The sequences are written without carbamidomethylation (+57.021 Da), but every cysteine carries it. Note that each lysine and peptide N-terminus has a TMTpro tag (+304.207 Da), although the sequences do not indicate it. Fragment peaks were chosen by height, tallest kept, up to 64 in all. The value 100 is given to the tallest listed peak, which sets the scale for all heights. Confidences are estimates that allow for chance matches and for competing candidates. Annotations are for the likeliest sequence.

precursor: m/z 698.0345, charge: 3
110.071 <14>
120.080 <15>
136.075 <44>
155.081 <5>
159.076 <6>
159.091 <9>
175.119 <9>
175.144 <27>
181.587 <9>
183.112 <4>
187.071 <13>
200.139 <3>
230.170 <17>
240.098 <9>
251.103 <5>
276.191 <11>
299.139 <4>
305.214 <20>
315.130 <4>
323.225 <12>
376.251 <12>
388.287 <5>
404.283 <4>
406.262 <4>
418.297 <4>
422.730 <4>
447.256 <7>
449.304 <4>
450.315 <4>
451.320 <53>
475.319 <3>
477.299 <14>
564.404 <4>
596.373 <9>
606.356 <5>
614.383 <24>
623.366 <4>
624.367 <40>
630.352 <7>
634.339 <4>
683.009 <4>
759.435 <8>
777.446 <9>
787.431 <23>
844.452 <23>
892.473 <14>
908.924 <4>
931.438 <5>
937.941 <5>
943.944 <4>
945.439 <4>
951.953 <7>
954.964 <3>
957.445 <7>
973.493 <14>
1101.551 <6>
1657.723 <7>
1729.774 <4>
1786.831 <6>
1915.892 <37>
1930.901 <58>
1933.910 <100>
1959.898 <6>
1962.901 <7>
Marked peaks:
- 451.320: y1
- 614.383: y2
- 777.446: y3
- 892.473: y4
- 376.251: b1
- 477.299: b2
- 624.367: b3
- 787.431: b4
- 844.452: b5
- 973.493: b6
- 1101.551: b7
- 759.435: y3-H2O
- 606.356: b3-H2O
- 449.304: a2
- 596.373: a3
- 315.130: internal GEQ
- 120.080: F immonium
- 136.075: Y immonium
- 305.214: whole tag
Peptide: ATFYGEQVDYYK
Confidence in the match: very strong
Modified residues: only the fixed ones; Elemental formula: C86[13C]14H144N16[15N]4O28; Monoisotopic mass: 2091.0810 Da; Intensity explained: 42%; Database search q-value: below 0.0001; Organism: Mus musculus; Neutral mass: 2091.082 Da

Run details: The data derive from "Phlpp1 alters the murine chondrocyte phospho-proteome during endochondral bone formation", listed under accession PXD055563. Organism: Mus musculus. Conditions of this sample: material: chondrocytes; extract: total protein (unenriched); fraction: 05. The proteins were cleaved with trypsin. Mass spectrometer used: Orbitrap Fusion Lumos.